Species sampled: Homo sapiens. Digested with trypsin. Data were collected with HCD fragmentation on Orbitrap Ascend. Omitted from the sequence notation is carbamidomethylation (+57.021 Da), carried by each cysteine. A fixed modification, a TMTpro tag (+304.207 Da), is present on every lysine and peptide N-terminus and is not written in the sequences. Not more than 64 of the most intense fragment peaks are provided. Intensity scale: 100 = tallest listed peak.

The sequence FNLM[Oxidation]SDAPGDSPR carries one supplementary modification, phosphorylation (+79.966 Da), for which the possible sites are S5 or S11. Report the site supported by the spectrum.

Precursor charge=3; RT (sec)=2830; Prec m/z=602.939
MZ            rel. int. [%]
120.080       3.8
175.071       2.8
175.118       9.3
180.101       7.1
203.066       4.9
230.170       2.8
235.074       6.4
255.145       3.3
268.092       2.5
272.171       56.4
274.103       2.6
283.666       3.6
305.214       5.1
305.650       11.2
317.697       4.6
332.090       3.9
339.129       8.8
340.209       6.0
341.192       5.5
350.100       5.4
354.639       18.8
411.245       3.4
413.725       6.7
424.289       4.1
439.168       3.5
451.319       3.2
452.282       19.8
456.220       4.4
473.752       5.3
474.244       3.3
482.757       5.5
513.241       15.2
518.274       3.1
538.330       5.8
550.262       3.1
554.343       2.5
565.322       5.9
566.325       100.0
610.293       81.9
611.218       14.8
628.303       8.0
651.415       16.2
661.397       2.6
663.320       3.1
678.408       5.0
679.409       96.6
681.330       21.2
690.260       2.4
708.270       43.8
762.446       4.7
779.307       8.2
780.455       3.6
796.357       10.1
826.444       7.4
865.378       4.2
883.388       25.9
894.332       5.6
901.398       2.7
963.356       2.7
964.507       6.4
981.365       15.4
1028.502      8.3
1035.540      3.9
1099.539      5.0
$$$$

It sits on S11: FNLM[Oxidation]SDAPGDS[Phospho]PR. The ions y(6)^2 at 354.639, y(5) at 611.218 and y(6) at 708.270 fit S11 and not S5.

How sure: firm
Annotation: 566.33 = b(2) | 679.41 = b(3) | 610.29 = y(6)-98 | 272.17 = y(2) | 708.27 = y(6) | 883.39 = y(9)-98 | 681.33 = y(7)-98 | 452.28 = b(1) | 354.64 = y(6)^2 | 651.42 = a(3) | 981.37 = y(9) | 513.24 = y(5)-98 | 611.22 = y(5) | 305.65 = y(6)-98^2 | 796.36 = y(8)-98 | 175.12 = y(1) | 1028.50 = b(6) | 779.31 = y(7) | 826.44 = b(4) | 235.07 = int(M[Oxidation]S) | 964.51 = b(6)-64 | 538.33 = a(2) | 894.33 = y(8) | 341.19 = y(3)-98 | 350.10 = int(M[Oxidation]SD) | 305.21 = cleaved tag | 1099.54 = b(7) | 203.07 = int(SD) | 762.45 = b(4)-64 | 456.22 = y(4)-98 | 424.29 = a(1) | 1035.54 = b(7)-64 | 332.09 = int(M[Oxidation]SD-18) | 120.08 = Imm-F | 439.17 = y(3) | 255.15 = y(2)-17 | 175.07 = int(SD-28) | 963.36 = y(9)-18 | 661.40 = b(3)-18 | 274.10 = int(SDA) | 690.26 = y(6)-18